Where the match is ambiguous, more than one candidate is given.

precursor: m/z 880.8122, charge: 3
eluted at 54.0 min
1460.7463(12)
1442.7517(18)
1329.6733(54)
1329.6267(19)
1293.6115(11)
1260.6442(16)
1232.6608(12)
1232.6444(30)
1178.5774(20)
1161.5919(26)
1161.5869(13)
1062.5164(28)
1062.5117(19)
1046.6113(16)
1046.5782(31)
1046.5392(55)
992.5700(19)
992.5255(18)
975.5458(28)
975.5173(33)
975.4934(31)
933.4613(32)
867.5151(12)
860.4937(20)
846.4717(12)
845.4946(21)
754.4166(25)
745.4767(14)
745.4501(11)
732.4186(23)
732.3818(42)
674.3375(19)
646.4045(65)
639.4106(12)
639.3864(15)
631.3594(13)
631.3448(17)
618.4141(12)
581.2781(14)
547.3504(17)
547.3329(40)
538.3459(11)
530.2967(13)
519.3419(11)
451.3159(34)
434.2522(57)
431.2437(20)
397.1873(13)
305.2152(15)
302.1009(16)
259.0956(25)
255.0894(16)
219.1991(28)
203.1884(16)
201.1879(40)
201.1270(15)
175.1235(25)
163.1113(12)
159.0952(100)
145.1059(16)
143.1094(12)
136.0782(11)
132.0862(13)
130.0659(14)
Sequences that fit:
1) [iTRAQ8plex]-RPEMDEVVSLLEAIDTSK[iTRAQ8plex] | 0.99
Molecular formula: C100[13C]14H194N28[15N]2O38S
Calculated monoisotopic mass: 2639.4301 Da
Precursor error: -5.8 ppm
Intensity explained: 28%
Bonds covered: 11 of 17
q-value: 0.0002
Observed mass: 2639.415 Da
Peak labels: 434.2522: y5²⁺; 451.3159: y1; 538.3459: y2; 639.3864: y3; 674.3375: b9²⁺; 754.4166: y4; 845.4946: y13-H2O²⁺; 867.5151: y5; 933.4613: b5; 992.5255: b15-H2O²⁺; 1062.5164: b6; 1161.5869: b7; 1232.6444: a8; 1260.6442: b8; 1329.6733: b9-H2O; 1442.7517: b10-H2O; 1460.7463: b10

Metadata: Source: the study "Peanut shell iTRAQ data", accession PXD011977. Sample organism: Arachis hypogaea. Experimental condition: run type: fraction series; material: shell; extract: high-pH reversed-phase peptide fraction; itraq channels: mixed treatment conditions. Protease: trypsin. Measurements were performed with TripleTOF 5600 as the instrument.